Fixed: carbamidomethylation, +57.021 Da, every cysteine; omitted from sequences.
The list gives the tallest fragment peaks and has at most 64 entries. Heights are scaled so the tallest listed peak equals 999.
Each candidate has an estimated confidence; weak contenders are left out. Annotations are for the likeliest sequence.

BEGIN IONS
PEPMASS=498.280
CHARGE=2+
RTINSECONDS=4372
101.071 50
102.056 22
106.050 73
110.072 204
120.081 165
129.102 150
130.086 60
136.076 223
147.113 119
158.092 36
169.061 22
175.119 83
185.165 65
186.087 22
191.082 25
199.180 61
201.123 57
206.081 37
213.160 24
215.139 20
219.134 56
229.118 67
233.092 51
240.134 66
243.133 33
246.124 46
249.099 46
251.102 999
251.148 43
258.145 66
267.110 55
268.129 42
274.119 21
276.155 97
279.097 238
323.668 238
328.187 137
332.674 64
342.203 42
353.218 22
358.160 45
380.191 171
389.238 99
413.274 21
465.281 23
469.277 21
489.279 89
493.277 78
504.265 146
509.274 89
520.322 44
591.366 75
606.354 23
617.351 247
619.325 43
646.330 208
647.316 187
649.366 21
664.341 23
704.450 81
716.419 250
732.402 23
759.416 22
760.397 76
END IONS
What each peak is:
- y1, 106.050
- y2, 219.134
- y4, 469.277
- b2, 186.087
- b6, 664.341
- b6++, 332.674
- y2-H2O, 201.123
- b2-NH3, 169.061
- b3-NH3, 268.129
- b5-H2O, 509.274
- b6-H2O, 646.330
- b6-NH3, 647.316
- b6-H2O++, 323.668
- b7-H2O, 759.416
- b7-NH3, 760.397
- a1, 101.071
- a2, 158.092
- precursor-H2O++, 489.279
- int(VLE), 342.203
- int(LEH), 380.191
- int(LEHI), 493.277
- imm. E, 102.056
- imm. H, 110.072
Likeliest peptide: QGVLEHILS
Probability: 0.99
Modifications: none | Calculated monoisotopic mass: 994.5447 Da | Explained intensity: 31% | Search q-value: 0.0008 | Organism: Homo sapiens | Measured neutral mass: 994.545 Da | Residues the ladder does not order: Q1-G2, V3-E5

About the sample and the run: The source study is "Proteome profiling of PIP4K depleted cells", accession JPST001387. The sample was prepared from Homo sapiens. Sample conditions: strain: U2OS; material: cells. Digestion protease: trypsin. Run on Q Exactive.